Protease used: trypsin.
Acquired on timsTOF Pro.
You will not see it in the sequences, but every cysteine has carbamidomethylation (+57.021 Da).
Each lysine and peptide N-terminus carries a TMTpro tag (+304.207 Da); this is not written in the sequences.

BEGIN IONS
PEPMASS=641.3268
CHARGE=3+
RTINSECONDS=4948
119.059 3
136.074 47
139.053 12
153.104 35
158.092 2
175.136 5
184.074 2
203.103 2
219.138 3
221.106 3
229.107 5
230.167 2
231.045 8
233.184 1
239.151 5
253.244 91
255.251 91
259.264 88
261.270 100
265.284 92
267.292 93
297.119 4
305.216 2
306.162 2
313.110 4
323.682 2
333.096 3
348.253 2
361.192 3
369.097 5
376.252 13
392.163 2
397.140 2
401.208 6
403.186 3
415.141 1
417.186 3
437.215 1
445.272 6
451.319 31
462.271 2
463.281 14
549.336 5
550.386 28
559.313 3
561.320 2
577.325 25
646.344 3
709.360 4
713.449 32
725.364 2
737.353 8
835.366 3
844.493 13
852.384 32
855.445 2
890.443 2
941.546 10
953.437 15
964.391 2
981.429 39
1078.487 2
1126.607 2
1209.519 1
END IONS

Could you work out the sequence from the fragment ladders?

For precursor m/z 641.3268 and charge 3+: neutral mass 1920.959 Da.

From a start of water plus a proton (19.018), the y ions read from the C-terminal end:
y1 451.319: +432.301 = K(+304.21)
y2 550.386: +99.067 = V
y3 713.449: +163.063 = Y
y4 844.493: +131.044 = M
y5 941.546: +97.053 = P
From: last y ion; to: whole peptide (MH+); difference: 980.42 = a gap (residues unknown)

b series from the N-terminal end, starting value H+ (1.007):
b1 376.252: +375.245 = A with the terminal +304.21
b2 463.281: +87.029 = S
b3 577.325: +114.044 = N
b4 737.353: +160.028 = C(+57.02)
b5 852.384: +115.031 = D
b6 981.429: +129.045 = E
b7 1078.487: +97.058 = P
b8 1209.519: +131.032 = M
Beyond the last b ion, up to the whole peptide (MH+, less water): 694.44 = a gap (residues unknown)

This spectrum was matched to ASNCDEPMYVK, which has a computed mass of 1920.957 Da.

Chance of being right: 0.99
Fragment ions: 136.074 is immonium Y; 305.216 is tag ion; 348.253 is a1; 376.252 is b1; 392.163 is internal PMY; 445.272 is b2-H2O; 451.319 is y1; 463.281 is b2; 549.336 is a3; 550.386 is y2; 559.313 is b3-H2O; 577.325 is b3; 709.360 is a4; 713.449 is y3; 737.353 is b4; 835.366 is b5-NH3; 844.493 is y4; 852.384 is b5; 941.546 is y5; 953.437 is a6; 964.391 is b6-NH3; 981.429 is b6; 1078.487 is b7; 1209.519 is b8